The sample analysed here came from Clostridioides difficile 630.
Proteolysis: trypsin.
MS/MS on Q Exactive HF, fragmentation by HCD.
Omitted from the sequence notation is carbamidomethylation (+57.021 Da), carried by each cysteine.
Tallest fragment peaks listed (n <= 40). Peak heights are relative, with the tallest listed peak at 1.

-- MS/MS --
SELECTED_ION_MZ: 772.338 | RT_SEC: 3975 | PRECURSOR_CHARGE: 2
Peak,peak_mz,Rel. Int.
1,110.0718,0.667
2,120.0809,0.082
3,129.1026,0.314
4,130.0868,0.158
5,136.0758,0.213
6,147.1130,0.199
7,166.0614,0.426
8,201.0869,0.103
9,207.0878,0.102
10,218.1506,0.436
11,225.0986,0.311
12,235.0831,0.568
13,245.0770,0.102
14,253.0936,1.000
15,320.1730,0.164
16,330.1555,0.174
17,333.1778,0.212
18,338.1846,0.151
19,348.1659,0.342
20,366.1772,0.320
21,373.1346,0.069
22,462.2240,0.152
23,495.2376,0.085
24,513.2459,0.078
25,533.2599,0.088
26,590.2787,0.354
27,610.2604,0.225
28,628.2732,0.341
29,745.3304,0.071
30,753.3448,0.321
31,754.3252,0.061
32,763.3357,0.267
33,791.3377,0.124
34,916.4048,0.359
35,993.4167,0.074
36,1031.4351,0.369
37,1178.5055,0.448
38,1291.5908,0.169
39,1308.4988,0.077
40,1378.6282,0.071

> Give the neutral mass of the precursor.
1542.661 Da = 2 × (m/z − 1.00728).

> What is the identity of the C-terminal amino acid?
Lysine (K).

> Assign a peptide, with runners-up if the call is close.
[+27.9949]-HSLFDYYGAEDAK
Confidence in the match: 90%

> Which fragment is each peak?
b2 = 253.0936, immonium H = 110.0718, b2-H2O = 235.0831, y10 = 1178.5055, y2 = 218.1506, b1 = 166.0614, y9 = 1031.4351, y8 = 916.4048, y6 = 590.2787, b3-H2O = 348.1659, b5 = 628.2732, y7 = 753.3448, b3 = 366.1772, y1-H2O = 129.1026, a2 = 225.0986, prec-H2O^2 = 763.3357, b5-H2O = 610.2604, immonium Y = 136.0758, y3 = 333.1778, y1 = 147.1130, y11 = 1291.5908, y1-NH3 = 130.0868, y4 = 462.2240, a3 = 338.1846, b6 = 791.3377, int(AE) = 201.0869, int(ED) = 245.0770, y5 = 533.2599, b4-H2O = 495.2376, immonium F = 120.0809, b4 = 513.2459, b8-H2O = 993.4167, y12 = 1378.6282, int(GAED) = 373.1346

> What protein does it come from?
Pyruvate:ferredoxin oxidoreductase (pfo, Q183B6), residues 258 to 270.

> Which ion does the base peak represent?
m/z 253.0936: b2, the first 2 residues (HS), charge 1+.

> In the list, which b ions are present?
b1, b2, b3, b4, b5 and b6.

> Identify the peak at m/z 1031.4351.
m/z 1031.4351 = y9; the last 9 residues (DYYGAEDAK), charge 1+.